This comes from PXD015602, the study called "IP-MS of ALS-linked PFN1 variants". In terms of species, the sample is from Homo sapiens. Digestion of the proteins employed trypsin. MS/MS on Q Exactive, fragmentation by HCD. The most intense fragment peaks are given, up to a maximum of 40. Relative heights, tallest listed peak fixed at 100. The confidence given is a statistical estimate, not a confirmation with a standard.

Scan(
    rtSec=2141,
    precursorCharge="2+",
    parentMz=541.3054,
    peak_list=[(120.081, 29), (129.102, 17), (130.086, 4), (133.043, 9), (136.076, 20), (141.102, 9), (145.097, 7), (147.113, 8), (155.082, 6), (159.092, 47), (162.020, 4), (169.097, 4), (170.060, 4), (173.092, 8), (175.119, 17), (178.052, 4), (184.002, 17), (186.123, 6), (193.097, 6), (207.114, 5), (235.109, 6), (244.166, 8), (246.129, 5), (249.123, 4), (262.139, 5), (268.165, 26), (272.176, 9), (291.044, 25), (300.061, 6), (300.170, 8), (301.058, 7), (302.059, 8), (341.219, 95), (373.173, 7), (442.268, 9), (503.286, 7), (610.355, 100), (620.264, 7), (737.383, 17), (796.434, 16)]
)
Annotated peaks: y1 +K at 147.11, y2 +P at 244.17, y3 +P at 341.22, y4 +T at 442.27, y6 +PA at 610.36, y7 +W at 796.43, b2 +AT at 173.09, y1-18 at 129.10, y1-17 at 130.09, b2-18 at 155.08, b3-18 at 268.17, a2 at 145.10, PA-28 internal at 141.10, PA internal at 169.10, LW-28 internal at 272.18, LW internal at 300.17, imm. W at 159.09
Suggested sequence: ATLWPATPPK
Estimated confidence: firm
Alternative assignments: nothing close
Modifications: none
Chemical formula: C52H80N12O13
Explained intensity: 63%
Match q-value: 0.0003
Protein: Uncharacterized protein C6orf132 (C6orf132, Q5T0Z8)
Residues whose order the peaks leave open: A1-T2, P5-A6